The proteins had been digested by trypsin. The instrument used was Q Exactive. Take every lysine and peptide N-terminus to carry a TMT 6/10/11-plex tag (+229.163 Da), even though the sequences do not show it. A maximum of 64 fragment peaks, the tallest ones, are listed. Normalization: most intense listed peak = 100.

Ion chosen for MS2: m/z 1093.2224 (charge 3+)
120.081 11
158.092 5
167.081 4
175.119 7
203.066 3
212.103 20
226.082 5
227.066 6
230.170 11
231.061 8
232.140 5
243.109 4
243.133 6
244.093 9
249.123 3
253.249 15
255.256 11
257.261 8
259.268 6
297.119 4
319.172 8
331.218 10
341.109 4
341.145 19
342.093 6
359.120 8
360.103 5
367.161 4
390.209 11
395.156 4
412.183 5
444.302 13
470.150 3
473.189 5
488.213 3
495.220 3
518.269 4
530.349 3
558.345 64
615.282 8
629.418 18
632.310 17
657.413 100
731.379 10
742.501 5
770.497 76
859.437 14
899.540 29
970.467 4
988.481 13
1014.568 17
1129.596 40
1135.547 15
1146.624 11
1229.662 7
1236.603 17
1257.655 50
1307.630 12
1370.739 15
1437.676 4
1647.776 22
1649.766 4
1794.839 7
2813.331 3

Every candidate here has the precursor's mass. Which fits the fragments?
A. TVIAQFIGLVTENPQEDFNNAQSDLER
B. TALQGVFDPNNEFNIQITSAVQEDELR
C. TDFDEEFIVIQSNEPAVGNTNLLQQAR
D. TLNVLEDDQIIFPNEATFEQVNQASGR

Answer: D
Ion matches (b and y): 2 for A, 2 for B, 2 for C and 24 for D.

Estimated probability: 0.99
Explained peaks:
  175.119 y1
  232.140 y2
  319.172 y3
  390.209 y4
  518.269 y5
  632.310 y6
  731.379 y7
  859.437 y8
  988.481 y9
  1135.547 y10
  1236.603 y11
  1307.630 y12
  1647.776 y15
  1794.839 y16
  331.218 b1
  444.302 b2
  558.345 b3
  657.413 b4
  770.497 b5
  899.540 b6
  1014.568 b7
  1129.596 b8
  1257.655 b9
  1370.739 b10
  158.092 y1-NH3
  615.282 y6-NH3
  970.467 y9-H2O
  530.349 a3
  629.418 a4
  742.501 a5
  1229.662 a9
  203.066 internal DD-CO
  212.103 internal PN
  231.061 internal DD
  243.109 internal NQ
  243.133 internal LE
  244.093 internal DQ
  249.123 internal TF
  341.145 internal PNE
  342.093 internal EDD-H2O
  359.120 internal DDQ
  360.103 internal EDD
  412.183 internal PNEA
  473.189 internal LEDD
  488.213 internal FPNE
  120.081 imm F
  230.170 tag ion